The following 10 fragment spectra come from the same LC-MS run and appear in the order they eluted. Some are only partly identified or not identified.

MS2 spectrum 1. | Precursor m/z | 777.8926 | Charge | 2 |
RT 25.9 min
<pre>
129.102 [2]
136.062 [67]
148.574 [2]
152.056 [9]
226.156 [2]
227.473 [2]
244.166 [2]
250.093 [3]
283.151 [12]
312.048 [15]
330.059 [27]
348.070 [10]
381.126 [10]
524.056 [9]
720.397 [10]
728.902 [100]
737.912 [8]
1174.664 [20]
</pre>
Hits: {"GRS[+79.9663]PPERPVPGTPK": 0.60}
Precursor neutral mass: 1553.771 Da
Ions assigned: 244.166 -> y2, 1174.664 -> y11, 381.126 -> b3, 129.102 -> y1-H2O, 226.156 -> y2-H2O, 283.151 -> b3-H3PO4, 728.902 -> precursor-H3PO4 2+

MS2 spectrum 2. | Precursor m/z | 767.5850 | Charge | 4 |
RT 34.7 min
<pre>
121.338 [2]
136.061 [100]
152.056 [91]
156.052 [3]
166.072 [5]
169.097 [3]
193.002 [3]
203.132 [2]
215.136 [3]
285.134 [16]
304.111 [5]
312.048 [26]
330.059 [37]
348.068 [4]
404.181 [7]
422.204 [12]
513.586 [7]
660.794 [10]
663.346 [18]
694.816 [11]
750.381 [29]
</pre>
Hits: {"HFHASQC[+57.0215]PRPTS[+79.9663]PVSTDSNMSAAVM[+15.9949]QK": 0.35, "HFHAS[+79.9663]QC[+57.0215]PRPTSPVSTDSNMSAAVM[+15.9949]QK": 0.15, "HFHASQC[+57.0215]PRPT[+79.9663]SPVSTDSNMSAAVM[+15.9949]QK": 0.05}
Precursor neutral mass: 3066.311 Da
Ions assigned (first sequence): 422.204 -> y3, 663.346 -> y6, 750.381 -> y7, 285.134 -> b2, 404.181 -> b3-H2O, 694.816 -> b12-H3PO4 2+, 304.111 -> int STD

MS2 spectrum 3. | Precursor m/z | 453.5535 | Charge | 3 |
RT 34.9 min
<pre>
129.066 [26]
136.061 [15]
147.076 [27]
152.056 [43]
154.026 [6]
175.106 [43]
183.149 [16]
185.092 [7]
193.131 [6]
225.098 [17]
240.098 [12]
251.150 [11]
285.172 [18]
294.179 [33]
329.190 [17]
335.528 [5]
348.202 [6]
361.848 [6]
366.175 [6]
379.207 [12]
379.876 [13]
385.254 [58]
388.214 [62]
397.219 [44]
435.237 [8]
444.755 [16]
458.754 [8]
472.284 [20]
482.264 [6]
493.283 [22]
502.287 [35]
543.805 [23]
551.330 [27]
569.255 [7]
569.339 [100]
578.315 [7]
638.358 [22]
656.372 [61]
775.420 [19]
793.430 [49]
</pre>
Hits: {"SST[+79.9663]PLHSPSPIR": 0.90}
Precursor neutral mass: 1357.639 Da
Ions assigned: 385.254 -> y3, 193.131 -> y3 2+, 472.284 -> y4, 569.339 -> y5, 285.172 -> y5 2+, 656.372 -> y6, 793.430 -> y7, 397.219 -> y7 2+, 502.287 -> y9 2+, 551.330 -> y5-H2O, 638.358 -> y6-H2O, 775.420 -> y7-H2O, 388.214 -> y7-H2O 2+, 444.755 -> y8-H2O 2+, 493.283 -> y9-H2O 2+, 543.805 -> y10-H3PO4 2+, 147.076 -> a2, 185.092 -> int SP, 225.098 -> int HS, 251.150 -> int LH, 348.202 -> int PLH

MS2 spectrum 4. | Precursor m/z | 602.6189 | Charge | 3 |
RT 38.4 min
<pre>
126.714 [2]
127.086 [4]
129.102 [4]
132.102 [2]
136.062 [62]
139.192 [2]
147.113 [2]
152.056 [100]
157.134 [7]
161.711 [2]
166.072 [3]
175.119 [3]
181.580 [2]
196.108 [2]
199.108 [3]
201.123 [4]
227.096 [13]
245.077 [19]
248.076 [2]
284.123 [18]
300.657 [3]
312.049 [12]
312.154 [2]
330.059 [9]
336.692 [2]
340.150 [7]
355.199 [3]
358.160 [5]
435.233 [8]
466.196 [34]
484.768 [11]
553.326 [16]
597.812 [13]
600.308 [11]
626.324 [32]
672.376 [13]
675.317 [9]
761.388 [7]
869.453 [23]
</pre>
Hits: {"EDLVGPEVGAS[+79.9663]PQSGRK": 0.99}
Precursor neutral mass: 1804.835 Da
Ions assigned: 147.113 -> y1, 672.376 -> y6, 336.692 -> y6 2+, 675.317 -> y13 2+, 245.077 -> b2, 358.160 -> b3, 129.102 -> y1-H2O, 869.453 -> y9-H3PO4, 435.233 -> y9-H3PO4 2+, 484.768 -> y10-H3PO4 2+, 597.812 -> y12-H3PO4 2+, 626.324 -> y13-H3PO4 2+, 340.150 -> b3-H2O, 284.123 -> int GPE

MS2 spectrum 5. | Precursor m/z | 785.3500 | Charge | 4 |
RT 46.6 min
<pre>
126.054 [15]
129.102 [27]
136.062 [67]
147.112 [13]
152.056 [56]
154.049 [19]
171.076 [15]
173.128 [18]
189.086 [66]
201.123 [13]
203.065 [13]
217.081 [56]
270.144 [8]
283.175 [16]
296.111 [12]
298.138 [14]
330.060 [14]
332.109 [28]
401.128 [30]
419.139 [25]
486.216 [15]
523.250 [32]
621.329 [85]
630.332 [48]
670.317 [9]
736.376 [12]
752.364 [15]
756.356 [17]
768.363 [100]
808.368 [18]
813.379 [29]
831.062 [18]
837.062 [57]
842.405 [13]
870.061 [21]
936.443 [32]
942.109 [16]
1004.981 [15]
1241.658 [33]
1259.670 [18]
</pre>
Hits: {"SEDSIAGSGVEHSTPDTEPGKEESWVS[+79.9663]IK": 0.45, "SEDSIAGSGVEHSTPDTEPGKEES[+79.9663]WVSIK": 0.40}
Precursor neutral mass: 3137.371 Da
Ions assigned (first sequence): 147.112 -> y1, 670.317 -> y11 2+, 217.081 -> b2, 332.109 -> b3, 419.139 -> b4, 129.102 -> y1-H2O, 1241.658 -> y11-H3PO4, 621.329 -> y11-H3PO4 2+, 736.376 -> y13-H3PO4 2+, 842.405 -> y15-H3PO4 2+, 1004.981 -> y18-H3PO4 2+, 401.128 -> b4-H2O, 189.086 -> a2, 283.175 -> int PGK

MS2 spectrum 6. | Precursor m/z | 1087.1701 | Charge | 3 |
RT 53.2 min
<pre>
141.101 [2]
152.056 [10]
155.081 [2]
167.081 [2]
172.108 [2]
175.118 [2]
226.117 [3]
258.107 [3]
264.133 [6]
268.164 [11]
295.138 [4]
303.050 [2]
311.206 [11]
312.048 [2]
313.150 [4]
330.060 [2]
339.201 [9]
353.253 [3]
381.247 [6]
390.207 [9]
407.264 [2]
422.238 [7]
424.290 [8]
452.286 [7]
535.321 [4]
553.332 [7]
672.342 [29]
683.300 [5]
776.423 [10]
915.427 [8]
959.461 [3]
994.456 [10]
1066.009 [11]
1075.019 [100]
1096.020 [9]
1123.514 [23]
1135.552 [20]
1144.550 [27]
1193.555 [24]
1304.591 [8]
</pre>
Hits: {"APGLITPGS[+79.9663]PPPAQQNQYVHISSS[+79.9663]PQNTGR": 0.60, "APGLITPGS[+79.9663]PPPAQQNQYVHIS[+79.9663]SSPQNTGR": 0.15, "APGLITPGS[+79.9663]PPPAQQNQYVHISS[+79.9663]SPQNTGR": 0.10}
Precursor neutral mass: 3258.488 Da
Ions assigned (first sequence): 175.118 -> y1, 672.342 -> y6, 1193.555 -> y21 2+, 226.117 -> b3, 339.201 -> b4, 452.286 -> b5, 553.332 -> b6, 915.427 -> y9-H3PO4, 1096.020 -> y20-H3PO4 2+, 1144.550 -> y21-H3PO4 2+, 535.321 -> b6-H2O, 776.423 -> b9-H3PO4, 141.101 -> a2, 311.206 -> a4, 424.290 -> a5, 268.164 -> int PGL, 381.247 -> int PGLI

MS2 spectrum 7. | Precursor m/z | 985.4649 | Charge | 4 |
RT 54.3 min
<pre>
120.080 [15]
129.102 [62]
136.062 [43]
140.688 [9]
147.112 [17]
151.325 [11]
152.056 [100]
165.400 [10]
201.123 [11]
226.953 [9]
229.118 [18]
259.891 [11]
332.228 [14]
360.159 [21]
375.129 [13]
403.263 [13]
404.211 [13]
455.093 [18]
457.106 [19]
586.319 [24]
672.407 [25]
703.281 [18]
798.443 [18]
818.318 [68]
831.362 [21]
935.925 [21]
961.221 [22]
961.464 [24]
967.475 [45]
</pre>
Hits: {"KEGITGPPADSSKPIGPDDAIDALSSDFTC[+57.0215]GS[+79.9663]PTAAGKK": 0.50}
Precursor neutral mass: 3937.830 Da
Ions assigned: 147.112 -> y1, 332.228 -> y3, 403.263 -> y4, 672.407 -> y7, 586.319 -> b6, 967.475 -> b20 2+, 129.102 -> y1-H2O, 798.443 -> y9-H3PO4, 120.080 -> imm. F

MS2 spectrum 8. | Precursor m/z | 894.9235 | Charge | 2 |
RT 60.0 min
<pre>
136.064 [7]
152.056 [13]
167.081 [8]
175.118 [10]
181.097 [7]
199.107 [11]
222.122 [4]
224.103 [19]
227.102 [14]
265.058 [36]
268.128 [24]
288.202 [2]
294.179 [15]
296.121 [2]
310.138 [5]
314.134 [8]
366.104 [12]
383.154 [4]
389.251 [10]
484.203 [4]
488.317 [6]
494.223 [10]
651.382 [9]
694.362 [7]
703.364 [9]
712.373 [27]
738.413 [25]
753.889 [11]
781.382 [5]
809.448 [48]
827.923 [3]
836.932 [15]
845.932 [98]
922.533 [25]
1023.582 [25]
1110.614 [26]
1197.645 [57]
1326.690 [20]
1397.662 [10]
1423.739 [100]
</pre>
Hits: {"S[+79.9663]PTPESSTIASYVTLR": 0.90, "SPT[+79.9663]PESSTIASYVTLR": 0.05}
Precursor neutral mass: 1787.832 Da
Ions assigned (first sequence): 175.118 -> y1, 288.202 -> y2, 389.251 -> y3, 488.317 -> y4, 651.382 -> y5, 738.413 -> y6, 809.448 -> y7, 922.533 -> y8, 1023.582 -> y9, 1110.614 -> y10, 1197.645 -> y11, 1326.690 -> y12, 1423.739 -> y13, 712.373 -> y13 2+, 265.058 -> b2, 366.104 -> b3, 703.364 -> y13-H2O 2+, 753.889 -> y14-H2O 2+, 167.081 -> b2-H3PO4, 268.128 -> b3-H3PO4, 494.223 -> b5-H3PO4, 845.932 -> precursor-H3PO4 2+, 181.097 -> int PT-H2O, 199.107 -> int PT, 227.102 -> int PE, 296.121 -> int PES-H2O, 314.134 -> int PES

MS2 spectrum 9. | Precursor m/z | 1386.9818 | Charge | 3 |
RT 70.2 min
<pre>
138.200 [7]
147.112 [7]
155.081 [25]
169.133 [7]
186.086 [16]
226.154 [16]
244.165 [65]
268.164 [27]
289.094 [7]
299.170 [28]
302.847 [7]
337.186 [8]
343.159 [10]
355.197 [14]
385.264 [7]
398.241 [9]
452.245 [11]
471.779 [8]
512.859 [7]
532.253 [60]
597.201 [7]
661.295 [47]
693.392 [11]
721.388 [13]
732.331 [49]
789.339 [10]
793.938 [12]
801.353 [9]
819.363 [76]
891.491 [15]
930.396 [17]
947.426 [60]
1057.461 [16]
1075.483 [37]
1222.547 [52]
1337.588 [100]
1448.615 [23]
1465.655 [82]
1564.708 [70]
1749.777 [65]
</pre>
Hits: {"GPLPSPTAGLEESSGQGPSS[+79.9663]PVALLGQVQDFQQSAEC[+57.0215]QPK": 0.50, "GPLPSPTAGLEESSGQGPS[+79.9663]SPVALLGQVQDFQQSAEC[+57.0215]QPK": 0.15, "GPLPSPTAGLEES[+79.9663]SGQGPSSPVALLGQVQDFQQSAEC[+57.0215]QPK": 0.15, "GPLPSPTAGLEESS[+79.9663]GQGPSSPVALLGQVQDFQQSAEC[+57.0215]QPK": 0.10}
Precursor neutral mass: 4157.924 Da
Ions assigned (first sequence): 147.112 -> y1, 244.165 -> y2, 532.253 -> y4, 661.295 -> y5, 732.331 -> y6, 819.363 -> y7, 947.426 -> y8, 1075.483 -> y9, 1222.547 -> y10, 1337.588 -> y11, 1564.708 -> y13, 1749.777 -> y15, 155.081 -> b2, 268.164 -> b3, 452.245 -> b5, 721.388 -> b8, 891.491 -> b10, 226.154 -> y2-H2O, 355.197 -> y3-NH3, 801.353 -> y7-H2O, 930.396 -> y8-NH3, 1057.461 -> y9-H2O, 1448.615 -> y12-NH3, 693.392 -> a8, 186.086 -> int GQ, 289.094 -> int C[+57.0215]Q, 299.170 -> int LGQ, 343.159 -> int VQD, 398.241 -> int LGQV

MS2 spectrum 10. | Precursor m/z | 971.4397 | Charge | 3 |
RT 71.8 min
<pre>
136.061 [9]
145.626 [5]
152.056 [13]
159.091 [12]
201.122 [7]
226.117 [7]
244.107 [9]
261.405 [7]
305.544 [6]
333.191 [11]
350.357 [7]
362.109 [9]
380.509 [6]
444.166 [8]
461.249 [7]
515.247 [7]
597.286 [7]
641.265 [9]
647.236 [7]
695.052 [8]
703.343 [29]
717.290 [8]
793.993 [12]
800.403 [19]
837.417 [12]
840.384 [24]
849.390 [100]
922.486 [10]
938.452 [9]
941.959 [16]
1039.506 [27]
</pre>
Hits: {"GWMSILDEPGEPPS[+79.9663]PSLTTTSTSQWK": 0.70, "GWMSILDEPGEPPSPS[+79.9663]LTTTSTSQWK": 0.20}
Precursor neutral mass: 2911.297 Da
Ions assigned (first sequence): 333.191 -> y2, 461.249 -> y3, 938.452 -> y8, 1039.506 -> y9, 849.390 -> y15 2+, 244.107 -> b2, 703.343 -> y13-H3PO4 2+, 800.403 -> y15-H3PO4 2+, 840.384 -> y15-H2O 2+, 941.959 -> y18-H3PO4 2+, 444.166 -> b4-H2O, 201.122 -> int SI, 362.109 -> int PPS[+79.9663], 159.091 -> imm. W

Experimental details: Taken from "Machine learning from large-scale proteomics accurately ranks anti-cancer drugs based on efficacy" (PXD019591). The sample analysed here came from Homo sapiens. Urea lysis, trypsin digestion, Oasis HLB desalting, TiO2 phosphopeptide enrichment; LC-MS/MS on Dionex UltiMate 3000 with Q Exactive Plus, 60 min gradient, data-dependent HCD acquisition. Cleavage enzyme: trypsin. Spectrometer: Q Exactive Plus.